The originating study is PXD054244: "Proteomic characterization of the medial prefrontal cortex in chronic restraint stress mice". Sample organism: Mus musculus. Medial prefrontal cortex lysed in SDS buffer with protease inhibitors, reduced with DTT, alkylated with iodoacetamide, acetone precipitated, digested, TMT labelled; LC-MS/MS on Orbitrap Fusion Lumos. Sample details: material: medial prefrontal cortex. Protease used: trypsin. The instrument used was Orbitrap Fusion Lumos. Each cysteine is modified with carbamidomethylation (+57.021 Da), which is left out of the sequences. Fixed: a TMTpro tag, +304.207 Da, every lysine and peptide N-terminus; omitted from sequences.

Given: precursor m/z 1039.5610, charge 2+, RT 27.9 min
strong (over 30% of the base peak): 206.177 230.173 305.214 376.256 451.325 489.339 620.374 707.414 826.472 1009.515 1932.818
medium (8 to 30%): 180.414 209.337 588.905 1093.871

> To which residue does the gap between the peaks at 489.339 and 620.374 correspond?
Gap 131.035: methionine (M), residue mass 131.040.

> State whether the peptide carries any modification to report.
The answer is no.

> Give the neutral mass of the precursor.
2077.107 Da, i.e. (m/z − 1.00728) × 2.

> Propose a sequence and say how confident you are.
1. ALMSSSQATASSSNK (99%)

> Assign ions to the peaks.
305.214 = whole tag, 376.256 = b1, 451.325 = y1, 489.339 = b2, 620.374 = b3, 707.414 = b4, 826.472 = y5